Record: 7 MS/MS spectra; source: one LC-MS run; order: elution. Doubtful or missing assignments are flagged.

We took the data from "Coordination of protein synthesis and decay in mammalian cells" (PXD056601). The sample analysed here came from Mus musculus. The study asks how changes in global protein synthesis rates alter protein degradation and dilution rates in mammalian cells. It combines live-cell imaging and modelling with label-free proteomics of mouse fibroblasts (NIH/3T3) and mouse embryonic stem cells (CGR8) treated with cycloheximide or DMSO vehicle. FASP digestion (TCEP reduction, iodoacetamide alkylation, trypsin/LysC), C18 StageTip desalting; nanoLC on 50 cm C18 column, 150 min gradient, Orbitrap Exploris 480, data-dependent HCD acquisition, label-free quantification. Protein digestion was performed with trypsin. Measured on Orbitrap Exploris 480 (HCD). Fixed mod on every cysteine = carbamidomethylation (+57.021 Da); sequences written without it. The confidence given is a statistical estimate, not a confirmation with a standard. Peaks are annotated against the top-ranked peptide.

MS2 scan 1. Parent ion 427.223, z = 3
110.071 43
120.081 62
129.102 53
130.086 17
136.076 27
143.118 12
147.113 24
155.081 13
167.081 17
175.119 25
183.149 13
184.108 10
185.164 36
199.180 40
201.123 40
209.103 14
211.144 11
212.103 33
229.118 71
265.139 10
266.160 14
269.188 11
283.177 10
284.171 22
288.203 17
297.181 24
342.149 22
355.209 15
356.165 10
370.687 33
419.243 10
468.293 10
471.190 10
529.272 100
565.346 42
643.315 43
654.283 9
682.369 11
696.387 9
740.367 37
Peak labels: {"y1-H2O": 129.102, "Imm-H": 110.071, "y5": 565.346, "y1": 147.113, "y2": 284.171, "y1-NH3": 130.086, "y3": 355.209, "y2-H2O": 266.160, "b3": 356.165, "y4": 468.293, "y5^2": 283.177, "y6": 696.387}
Candidate: LQ[-17.0265]MVEMPLAHK
Chance of being right: 70%

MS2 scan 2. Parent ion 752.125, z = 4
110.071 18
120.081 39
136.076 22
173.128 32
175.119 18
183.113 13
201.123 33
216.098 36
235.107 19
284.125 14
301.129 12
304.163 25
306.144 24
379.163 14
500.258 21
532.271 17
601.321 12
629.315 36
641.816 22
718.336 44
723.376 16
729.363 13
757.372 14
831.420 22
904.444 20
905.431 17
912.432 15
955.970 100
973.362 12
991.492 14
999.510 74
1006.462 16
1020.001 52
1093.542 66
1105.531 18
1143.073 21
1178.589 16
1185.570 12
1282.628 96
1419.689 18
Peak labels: {"y18^2": 955.970, "y12": 1282.628, "y9": 999.510, "y21^2": 1093.542, "y20^2": 1020.001, "y6": 718.336, "Imm-F": 120.081, "int SQ": 216.098, "int P[+15.9949]GHALH": 629.315, "b2": 201.123, "a2": 173.128, "y2": 304.163, "int YAA": 306.144, "y7": 831.420, "y12^2": 641.816, "Imm-Y": 136.076, "y22^2": 1143.073, "y9^2": 500.258, "int YA": 235.107, "y1": 175.119, "y13": 1419.689, "Imm-H": 110.071, "y4": 532.271, "y23^2": 1178.589, "int PGE": 284.125, "int SQY": 379.163, "y19^2": 991.492, "y21^3": 729.363, "b2-H2O": 183.113, "y11": 1185.570}
Candidate: LSSQYAAVFGAP[+15.9949]GHALHPGEPALGEVEER
Chance of being right: 75%

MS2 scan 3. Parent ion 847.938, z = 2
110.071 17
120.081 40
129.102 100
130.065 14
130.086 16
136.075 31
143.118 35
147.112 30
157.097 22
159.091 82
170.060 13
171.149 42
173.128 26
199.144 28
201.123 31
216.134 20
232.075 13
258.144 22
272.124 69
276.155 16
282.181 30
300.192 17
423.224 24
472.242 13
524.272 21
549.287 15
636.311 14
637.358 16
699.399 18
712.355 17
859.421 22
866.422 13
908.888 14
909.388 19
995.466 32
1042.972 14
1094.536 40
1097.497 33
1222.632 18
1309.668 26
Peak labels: {"a2": 129.102, "b3": 272.124, "y9": 1094.536, "Imm-F": 120.081, "y8": 995.466, "int LS": 201.123, "y1": 147.112, "y11": 1309.668, "int LS-CO": 173.128, "y3": 423.224, "b2": 157.097, "y2-H2O": 258.144, "y4": 524.272, "int SK": 216.134, "y10": 1222.632, "b7": 699.399, "y5": 637.358, "y1-NH3": 130.086, "y2": 276.155, "y7": 866.422, "b5": 472.242}
Candidate: GVDLSKVENDLTFEK with an M+1 precursor
Chance of being right: 99%
Species: Mus musculus

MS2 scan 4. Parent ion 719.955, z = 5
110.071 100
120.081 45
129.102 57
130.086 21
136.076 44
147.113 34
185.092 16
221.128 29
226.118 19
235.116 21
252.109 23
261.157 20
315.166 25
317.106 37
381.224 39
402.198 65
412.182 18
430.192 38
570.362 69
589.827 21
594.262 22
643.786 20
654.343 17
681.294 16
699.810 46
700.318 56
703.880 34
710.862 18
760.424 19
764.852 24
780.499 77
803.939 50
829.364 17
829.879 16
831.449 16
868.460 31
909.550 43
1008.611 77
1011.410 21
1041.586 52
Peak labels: {"Imm-H": 110.071, "y1-H2O": 129.102, "y9": 1041.586, "y14^2": 803.939, "Imm-F": 120.081, "y3": 381.224, "int LDNS": 430.192, "y12^2": 703.880, "y1": 147.113, "y15^2": 868.460, "b13^2": 764.852, "b2": 252.109, "b5": 594.262, "y1-NH3": 130.086, "b9": 1011.410, "y10^2": 589.827, "b11^2": 643.786, "y13^2": 760.424, "b14^2": 829.364, "y11^2": 654.343, "y7": 831.449, "b6": 681.294}
Candidate: HNLDNSQSDKFLEETTESLVEHPIHAELPHK with an M+1 precursor
Chance of being right: 99%
Species: Mus musculus

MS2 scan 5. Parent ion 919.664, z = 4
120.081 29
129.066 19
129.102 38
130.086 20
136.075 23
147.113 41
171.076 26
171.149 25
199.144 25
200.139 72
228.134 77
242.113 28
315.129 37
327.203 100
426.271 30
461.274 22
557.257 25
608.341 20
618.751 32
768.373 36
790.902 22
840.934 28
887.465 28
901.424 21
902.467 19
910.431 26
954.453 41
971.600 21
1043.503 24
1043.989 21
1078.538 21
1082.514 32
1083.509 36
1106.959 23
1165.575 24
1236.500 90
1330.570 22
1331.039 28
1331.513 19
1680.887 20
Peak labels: {"b3": 327.203, "y10": 1236.500, "b2": 228.134, "a2": 200.139, "y1": 147.113, "y1-H2O": 129.102, "y10^2": 618.751, "b4": 426.271, "Imm-F": 120.081, "y1-NH3": 130.086}
Candidate: NLVVVGQSAFADFDGDGHMDHLLPGCEDKDCQK with an M+1 precursor
Chance of being right: 60%

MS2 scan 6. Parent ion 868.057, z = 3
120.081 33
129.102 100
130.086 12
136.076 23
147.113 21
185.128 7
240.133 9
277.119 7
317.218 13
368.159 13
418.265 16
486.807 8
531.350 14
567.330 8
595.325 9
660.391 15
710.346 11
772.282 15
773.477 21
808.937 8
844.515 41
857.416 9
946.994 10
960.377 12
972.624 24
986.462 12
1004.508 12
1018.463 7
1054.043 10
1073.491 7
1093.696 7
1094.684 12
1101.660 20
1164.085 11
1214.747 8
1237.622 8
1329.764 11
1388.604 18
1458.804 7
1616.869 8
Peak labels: {"Imm-F": 120.081, "Imm-Y": 136.076, "y6": 772.282, "b2": 185.128}
Candidate: LAEVFEQ[+0.9840]EIDPVMQSLGYCCGR
Chance of being right: 20%
Also possible: LAEVFEQEIDPVMQ[+0.9840]SLGYCCGR (20%); CAQYWPQQEEKEMVFDDTGLK (20%); LAEVFEQEIDPVMQSLGYCCGR with an M+1 precursor (5%)

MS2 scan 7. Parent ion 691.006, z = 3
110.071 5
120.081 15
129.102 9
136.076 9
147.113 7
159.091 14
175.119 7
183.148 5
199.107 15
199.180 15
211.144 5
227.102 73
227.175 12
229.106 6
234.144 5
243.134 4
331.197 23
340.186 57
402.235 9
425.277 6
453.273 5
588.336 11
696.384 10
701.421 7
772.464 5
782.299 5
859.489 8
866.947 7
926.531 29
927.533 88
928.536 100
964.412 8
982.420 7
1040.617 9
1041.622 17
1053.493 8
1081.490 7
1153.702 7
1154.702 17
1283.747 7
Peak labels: {"y3": 331.197, "Imm-W": 159.091, "y6": 588.336, "y4": 402.235, "y1-H2O": 129.102, "y9": 859.489, "a10": 1053.493, "b9-H2O": 964.412, "b10": 1081.490, "y1": 147.113, "y7": 701.421, "b9": 982.420, "y2": 234.144, "y8": 772.464, "b7": 782.299}
Candidate: DSWNSGIISVMSALSVAPSK with a sodium ion in place of a proton (+21.982 Da) (unlocalised)
Chance of being right: 90%
Species: Mus musculus